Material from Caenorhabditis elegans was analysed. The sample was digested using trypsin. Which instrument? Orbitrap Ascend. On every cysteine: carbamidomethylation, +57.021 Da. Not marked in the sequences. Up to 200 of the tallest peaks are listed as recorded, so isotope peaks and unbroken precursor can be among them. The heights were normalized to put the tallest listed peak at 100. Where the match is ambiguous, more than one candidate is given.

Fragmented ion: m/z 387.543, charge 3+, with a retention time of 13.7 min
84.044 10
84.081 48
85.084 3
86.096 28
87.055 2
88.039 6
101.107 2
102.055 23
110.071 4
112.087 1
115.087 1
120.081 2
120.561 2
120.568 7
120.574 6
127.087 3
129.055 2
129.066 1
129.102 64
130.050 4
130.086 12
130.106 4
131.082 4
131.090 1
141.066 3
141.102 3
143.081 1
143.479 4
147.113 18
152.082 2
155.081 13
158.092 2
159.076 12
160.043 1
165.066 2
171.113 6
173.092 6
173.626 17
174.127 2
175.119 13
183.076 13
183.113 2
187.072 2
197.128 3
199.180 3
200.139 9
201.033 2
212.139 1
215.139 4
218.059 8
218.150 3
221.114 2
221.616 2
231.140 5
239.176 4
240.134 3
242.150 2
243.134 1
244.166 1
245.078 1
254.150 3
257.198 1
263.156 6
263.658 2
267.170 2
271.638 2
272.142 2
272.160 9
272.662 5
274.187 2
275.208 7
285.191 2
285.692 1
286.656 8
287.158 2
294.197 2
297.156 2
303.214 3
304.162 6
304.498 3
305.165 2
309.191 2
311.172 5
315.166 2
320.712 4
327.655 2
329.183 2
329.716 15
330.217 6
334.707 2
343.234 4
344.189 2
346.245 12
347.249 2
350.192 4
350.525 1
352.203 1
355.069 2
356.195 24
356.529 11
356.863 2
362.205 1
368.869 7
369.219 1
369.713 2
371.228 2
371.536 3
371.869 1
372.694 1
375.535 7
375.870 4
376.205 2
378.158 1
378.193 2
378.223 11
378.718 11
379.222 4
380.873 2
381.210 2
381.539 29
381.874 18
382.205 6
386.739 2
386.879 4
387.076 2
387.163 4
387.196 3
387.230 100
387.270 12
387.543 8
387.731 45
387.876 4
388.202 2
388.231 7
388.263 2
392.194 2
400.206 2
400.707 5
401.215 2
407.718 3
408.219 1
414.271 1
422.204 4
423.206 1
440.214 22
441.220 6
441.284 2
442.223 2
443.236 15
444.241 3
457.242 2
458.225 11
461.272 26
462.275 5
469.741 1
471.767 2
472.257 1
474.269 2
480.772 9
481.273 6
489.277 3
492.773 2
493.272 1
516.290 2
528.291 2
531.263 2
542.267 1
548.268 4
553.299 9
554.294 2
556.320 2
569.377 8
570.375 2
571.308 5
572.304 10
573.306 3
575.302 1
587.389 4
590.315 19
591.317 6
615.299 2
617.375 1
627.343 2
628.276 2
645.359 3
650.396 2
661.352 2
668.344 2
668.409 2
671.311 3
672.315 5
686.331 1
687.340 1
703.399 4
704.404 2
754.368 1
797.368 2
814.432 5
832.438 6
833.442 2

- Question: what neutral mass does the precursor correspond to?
  1159.607 Da, i.e. (m/z − 1.00728) × 3.

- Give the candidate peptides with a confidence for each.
  (+42.01)-SAKEIEDAKK
Assignment confidence: 90%

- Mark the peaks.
  - y1-H2O, 129.102
- immonium K-NH3, 84.081
- precursor-H2O(3+), 381.539
- immonium L/I, 86.096
- y4, 461.272
- a1, 102.055
- b4-H2O, 440.214
- y5, 590.315
- y1, 147.113
- precursor-H2O(3+) iso1, 381.874
- y3(2+), 173.626
- b2-H2O, 183.076
- internal DA-CO, 159.076
- y3, 346.245
- y1-NH3, 130.086
- b4, 458.225
- immonium E-H2O, 84.044
- y5-H2O, 572.304
- y8(2+), 480.772
- b5-H2O, 553.299
- internal AK, 200.139
- y5-H2O(2+), 286.656
- precursor(3+), 387.543
- y2, 275.208
- y5 iso1, 591.317
- b4-H2O iso1, 441.220
- immonium D, 88.039
- y7, 832.438
- precursor-H2O(3+) iso2, 382.205
- a2, 173.092
- y8(2+) iso1, 481.273
- b3-H2O, 311.172
- y7-H2O, 814.432
- y4(2+), 231.140
- y4 iso1, 462.275
- b5, 571.308
- precursor(3+) iso1, 387.876
- y6, 703.399
- y1-H2O iso1, 130.106
- internal EI-CO, 215.139
- b1, 130.050
- y5-H2O iso1, 573.306
- y7-H2O(2+), 407.718
- immonium K-NH3 iso1, 85.084
- internal DA, 187.072
- y7 iso1, 833.442
- b3, 329.183
- y9(2+), 516.290
- y8-H2O(2+), 471.767
- internal DAK, 315.166
- immonium K, 101.107
- y3(2+) iso1, 174.127
- y6 iso1, 704.404
- b4-H2O iso2, 442.223
- y5-H2O(2+) iso1, 287.158
- internal KEI, 371.228
- y3 iso1, 347.249
- b7-H2O, 797.368
- y6(2+), 352.203
- internal ED, 245.078
- y2-H2O, 257.198
- y1-NH3 iso1, 131.090
- y8-NH3(2+), 472.257
- y7-H2O(2+) iso1, 408.219
- internal EI, 243.134

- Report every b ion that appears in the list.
  b1, b3, b4 and b5.

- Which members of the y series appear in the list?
  y1, y2, y3, y4, y5, y6, y7, y8 and y9.

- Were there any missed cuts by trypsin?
  The peptide has 2, after K3 and K9.